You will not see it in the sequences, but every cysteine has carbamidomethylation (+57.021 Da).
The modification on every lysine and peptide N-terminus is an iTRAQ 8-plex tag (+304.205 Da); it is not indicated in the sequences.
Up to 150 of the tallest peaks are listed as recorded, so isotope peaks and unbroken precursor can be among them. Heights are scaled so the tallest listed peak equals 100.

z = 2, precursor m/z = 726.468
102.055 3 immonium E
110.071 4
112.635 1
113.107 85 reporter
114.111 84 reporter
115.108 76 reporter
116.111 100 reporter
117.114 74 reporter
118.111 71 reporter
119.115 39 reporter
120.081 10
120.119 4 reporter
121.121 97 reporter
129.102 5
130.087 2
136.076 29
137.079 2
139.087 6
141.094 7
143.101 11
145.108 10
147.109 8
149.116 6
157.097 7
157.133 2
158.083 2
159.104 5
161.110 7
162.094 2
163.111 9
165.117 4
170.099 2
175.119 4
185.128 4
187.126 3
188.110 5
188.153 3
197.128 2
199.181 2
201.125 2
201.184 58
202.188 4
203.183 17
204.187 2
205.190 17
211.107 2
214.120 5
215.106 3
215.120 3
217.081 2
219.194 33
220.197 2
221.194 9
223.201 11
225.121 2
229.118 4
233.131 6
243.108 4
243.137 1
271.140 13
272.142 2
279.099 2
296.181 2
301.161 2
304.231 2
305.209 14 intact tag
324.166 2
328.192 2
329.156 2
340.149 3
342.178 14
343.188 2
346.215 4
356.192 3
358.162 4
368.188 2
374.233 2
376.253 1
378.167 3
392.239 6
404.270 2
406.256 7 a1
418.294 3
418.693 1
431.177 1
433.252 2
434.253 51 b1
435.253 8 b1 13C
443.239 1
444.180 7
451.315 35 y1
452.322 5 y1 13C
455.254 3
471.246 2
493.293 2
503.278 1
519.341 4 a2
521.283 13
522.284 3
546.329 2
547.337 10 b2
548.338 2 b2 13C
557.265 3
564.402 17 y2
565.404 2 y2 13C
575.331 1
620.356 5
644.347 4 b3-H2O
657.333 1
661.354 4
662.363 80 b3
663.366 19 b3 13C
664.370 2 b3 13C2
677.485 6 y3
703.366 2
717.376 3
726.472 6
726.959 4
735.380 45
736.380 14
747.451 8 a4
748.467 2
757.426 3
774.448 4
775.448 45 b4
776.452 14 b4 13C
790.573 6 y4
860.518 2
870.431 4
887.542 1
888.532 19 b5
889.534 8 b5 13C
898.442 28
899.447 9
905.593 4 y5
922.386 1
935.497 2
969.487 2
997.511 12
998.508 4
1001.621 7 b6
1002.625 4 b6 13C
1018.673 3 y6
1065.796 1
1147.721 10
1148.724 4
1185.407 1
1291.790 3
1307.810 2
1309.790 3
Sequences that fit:
1. ELDLILK (confidence 99%)
Formula: C53[13C]14H118N14[15N]2O18 | Share of listed intensity explained: 61% | Bond coverage: 6 of 6 | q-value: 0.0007 | Source protein: Uncharacterized protein (PTTT1_LOCUS3688, A0A8J9X132) | Residues: 184-190 | Organism: Phaeodactylum tricornutum

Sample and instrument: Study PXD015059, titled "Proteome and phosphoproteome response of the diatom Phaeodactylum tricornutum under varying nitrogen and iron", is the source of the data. In terms of species, the sample is from Phaeodactylum tricornutum. Sample conditions: material: cells. The peptides result from digestion with trypsin. MS used: LTQ Orbitrap Velos.